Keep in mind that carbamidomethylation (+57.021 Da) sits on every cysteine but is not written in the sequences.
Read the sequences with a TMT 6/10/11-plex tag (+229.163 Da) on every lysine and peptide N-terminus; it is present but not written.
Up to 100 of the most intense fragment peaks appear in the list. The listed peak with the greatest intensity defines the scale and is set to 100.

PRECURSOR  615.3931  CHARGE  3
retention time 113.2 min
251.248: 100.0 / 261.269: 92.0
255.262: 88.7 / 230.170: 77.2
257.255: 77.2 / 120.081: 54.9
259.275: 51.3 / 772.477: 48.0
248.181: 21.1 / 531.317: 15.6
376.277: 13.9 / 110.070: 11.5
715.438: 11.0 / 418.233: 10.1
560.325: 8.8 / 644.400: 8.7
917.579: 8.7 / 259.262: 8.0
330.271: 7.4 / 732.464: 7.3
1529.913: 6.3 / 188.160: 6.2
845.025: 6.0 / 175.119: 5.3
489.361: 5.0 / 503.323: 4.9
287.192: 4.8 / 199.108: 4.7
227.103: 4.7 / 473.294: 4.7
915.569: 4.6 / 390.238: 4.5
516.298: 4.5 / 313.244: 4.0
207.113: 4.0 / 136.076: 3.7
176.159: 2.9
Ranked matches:
  GMIIAKPGEIK: confident, 99%
Calculated monoisotopic mass: 1843.1574 Da
Precursor error: +0.1 ppm
Matched intensity: 25%
Bonds covered: 8 of 10
From protein: Elongation factor Tu, mitochondrial (MGAL_10B052720, A0A8B6EGY0)
Organism: Mytilus galloprovincialis
Measured neutral mass: 1843.157 Da
Order not shown by the fragments: P7-E9
Labelled peaks: 230.170 cleaved tag; 287.192 b1; 376.277 y1; 390.238 a2; 418.233 b2; 489.361 y2; 503.323 a3; 531.317 b3; 644.400 b4; 715.438 b5; 772.477 y5

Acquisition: The analysed material came from Mytilus galloprovincialis. Sample details: run type: fraction series; material: gills; mixed conditions: control, solvent control (acetone) and TDCPP 10 µg/L at 7 and 28 days; extract: high pH reversed-phase peptide fraction; fraction: fraction 7. Cleavage enzyme: trypsin. The instrument in this experiment was LTQ Orbitrap Elite.